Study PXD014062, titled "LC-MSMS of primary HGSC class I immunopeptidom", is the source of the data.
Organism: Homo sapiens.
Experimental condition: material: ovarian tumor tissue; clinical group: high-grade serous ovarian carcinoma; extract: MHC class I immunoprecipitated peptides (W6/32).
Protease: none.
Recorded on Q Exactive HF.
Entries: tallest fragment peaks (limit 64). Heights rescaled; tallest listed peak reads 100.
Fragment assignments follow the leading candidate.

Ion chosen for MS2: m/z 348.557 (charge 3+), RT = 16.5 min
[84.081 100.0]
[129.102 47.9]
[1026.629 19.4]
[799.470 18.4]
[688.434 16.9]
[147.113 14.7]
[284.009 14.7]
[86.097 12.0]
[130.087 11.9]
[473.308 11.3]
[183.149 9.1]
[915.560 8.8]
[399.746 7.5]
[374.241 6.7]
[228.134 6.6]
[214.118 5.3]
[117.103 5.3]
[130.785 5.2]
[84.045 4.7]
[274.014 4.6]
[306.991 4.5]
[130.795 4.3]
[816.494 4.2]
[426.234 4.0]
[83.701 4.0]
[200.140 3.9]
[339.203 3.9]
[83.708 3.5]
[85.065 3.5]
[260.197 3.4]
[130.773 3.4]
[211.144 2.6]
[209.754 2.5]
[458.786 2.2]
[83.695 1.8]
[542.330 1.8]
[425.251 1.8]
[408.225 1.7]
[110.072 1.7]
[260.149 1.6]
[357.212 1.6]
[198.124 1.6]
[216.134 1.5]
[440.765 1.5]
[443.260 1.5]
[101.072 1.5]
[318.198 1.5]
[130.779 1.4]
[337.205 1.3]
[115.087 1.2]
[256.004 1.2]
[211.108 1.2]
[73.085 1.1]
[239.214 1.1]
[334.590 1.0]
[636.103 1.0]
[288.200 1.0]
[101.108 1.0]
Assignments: 147.113 is y1 +K, 260.197 is y2 +L, 374.241 is y3 +N, 473.308 is y4 +V, 688.434 is y6 +SK, 816.494 is y7 +Q, 915.560 is y8 +V, 443.260 is b4, 129.102 is y1-H2O, 130.087 is y1-NH3, 357.212 is y3-NH3, 799.470 is y7-NH3, 399.746 is y7-H2O^2+, 211.144 is b2-NH3, 339.203 is b3-NH3, 425.251 is b4-H2O, 426.234 is b4-NH3, 440.765 is b8-NH3^2+, 101.108 is a1, 84.045 is imm. Q-NH3, 84.081 is imm. K-NH3, 86.097 is imm. L/I, 101.072 is imm. Q
Proposed peptide: KVQSKVNLK (confidence 0.99)
Formula: C46H86N14O13
Explained intensity: 69%
Bonds covered: 8 of 8
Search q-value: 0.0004
From protein: Cytoplasmic dynein 1 heavy chain 1 (DYNC1H1, Q14204)
Species: Homo sapiens
Precursor neutral mass: 1042.649 Da
Order not fixed by the main ion series: none